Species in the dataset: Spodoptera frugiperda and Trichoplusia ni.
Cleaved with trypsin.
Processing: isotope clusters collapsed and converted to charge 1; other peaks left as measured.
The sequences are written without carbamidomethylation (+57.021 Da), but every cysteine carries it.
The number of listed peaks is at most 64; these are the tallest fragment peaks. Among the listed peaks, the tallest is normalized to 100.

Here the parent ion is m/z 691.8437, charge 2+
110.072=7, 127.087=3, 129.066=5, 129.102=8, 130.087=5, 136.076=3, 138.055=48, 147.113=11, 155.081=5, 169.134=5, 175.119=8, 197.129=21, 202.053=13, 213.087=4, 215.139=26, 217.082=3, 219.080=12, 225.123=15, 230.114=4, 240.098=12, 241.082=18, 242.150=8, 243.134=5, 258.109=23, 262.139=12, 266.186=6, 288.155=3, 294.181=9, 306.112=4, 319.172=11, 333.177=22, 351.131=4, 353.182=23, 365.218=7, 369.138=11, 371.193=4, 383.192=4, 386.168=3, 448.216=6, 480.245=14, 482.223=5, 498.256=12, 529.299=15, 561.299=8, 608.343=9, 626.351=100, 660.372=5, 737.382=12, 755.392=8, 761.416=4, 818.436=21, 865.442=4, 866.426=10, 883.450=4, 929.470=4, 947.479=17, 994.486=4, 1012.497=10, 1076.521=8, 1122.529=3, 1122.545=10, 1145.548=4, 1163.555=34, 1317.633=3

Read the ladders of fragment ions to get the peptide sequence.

Precursor (2+) at m/z 691.8437: neutral mass 1381.673 Da.

y ladder as read from the C-terminus, with water plus a proton (19.018) as the base:
y1 147.113: +128.095 = K
y2 262.139: +115.026 = D
y3 333.177: +71.038 = A
y5 529.299: +196.122 = tentatively P + V, order unknown
y6 626.351: +97.052 = P
y7 755.392: +129.041 = E
y8 883.450: +128.058 = Q
y9 1012.497: +129.047 = E
Remainder from the last y ion to MH+: 370.18 = an open gap

Reading from the N-terminal end, the b series starts at a proton (1.007):
b2 243.134: +242.127 = tentatively E + L/I, or K + N, order unknown
b3 371.193: +128.059 = Q

From these steps alone: [242.127]QEQEP[196.122]ADK.

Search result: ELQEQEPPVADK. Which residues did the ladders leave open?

EL accounts for the 242.127 gap (calc. 242.127).
PV accounts for the 196.122 gap (calc. 196.121).
Its calculated mass is 1381.673 Da, and the precursor gives 1381.673.

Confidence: 0.99
Identified fragments: 129.10 is y1-H2O; 130.09 is y1-NH3; 147.11 is y1; 169.13 is internal PV-CO; 197.13 is internal PV; 215.14 is a2; 225.12 is b2-H2O; 230.11 is internal QE-CO; 240.10 is internal QE-H2O; 242.15 is internal LQ; 243.13 is b2; 258.11 is internal QE; 262.14 is y2; 294.18 is internal PPV; 333.18 is y3; 353.18 is b3-H2O; 365.22 is internal PPVA; 371.19 is b3; 383.19 is internal PVAD; 386.17 is internal QEQ; 480.25 is internal PPVAD; 482.22 is b4-H2O; 529.30 is y5; 608.34 is y6-H2O; 626.35 is y6; 737.38 is y7-H2O; 755.39 is y7; 865.44 is y8-H2O; 866.43 is y8-NH3; 883.45 is y8; 994.49 is y9-H2O; 1012.50 is y9; 1122.55 is y10-H2O